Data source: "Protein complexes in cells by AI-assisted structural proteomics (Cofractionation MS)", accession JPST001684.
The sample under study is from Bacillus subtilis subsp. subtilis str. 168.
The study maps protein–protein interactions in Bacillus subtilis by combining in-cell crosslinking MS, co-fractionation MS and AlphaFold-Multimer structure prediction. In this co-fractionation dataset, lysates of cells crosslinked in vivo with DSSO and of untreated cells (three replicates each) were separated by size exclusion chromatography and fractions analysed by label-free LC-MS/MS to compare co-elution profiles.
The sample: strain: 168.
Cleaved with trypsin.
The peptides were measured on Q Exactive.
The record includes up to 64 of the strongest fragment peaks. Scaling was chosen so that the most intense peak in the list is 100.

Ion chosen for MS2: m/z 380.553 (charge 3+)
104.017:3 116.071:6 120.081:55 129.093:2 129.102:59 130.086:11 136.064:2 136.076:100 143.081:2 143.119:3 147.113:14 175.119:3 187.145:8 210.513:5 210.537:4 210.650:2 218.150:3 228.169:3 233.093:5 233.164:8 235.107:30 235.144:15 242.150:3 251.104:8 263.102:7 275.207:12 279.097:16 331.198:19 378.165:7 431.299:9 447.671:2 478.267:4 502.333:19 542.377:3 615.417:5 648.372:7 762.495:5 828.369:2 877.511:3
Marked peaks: y(1) 147.113 | y(2) 275.207 | y(4) 431.299 | y(5) 502.333 | y(6) 615.417 | y(8) 877.511 | b(3) 378.165 | y(1)-H2O 129.102 | y(1)-NH3 130.086 | a(2) 235.144 | int. VK 228.169 | int. DF-CO 235.107 | int. LAG 242.150 | int. YD-CO 251.104 | int. DF 263.102 | int. YD 279.097 | F immonium 120.081 | Y immonium 136.076
First choice: VYDFLAGVKK
Confidence: very high
Mods: none
Taxon: Bacillus subtilis
Observed mass: 1138.637 Da
Order not shown by the fragments: V1-Y2, G7-V8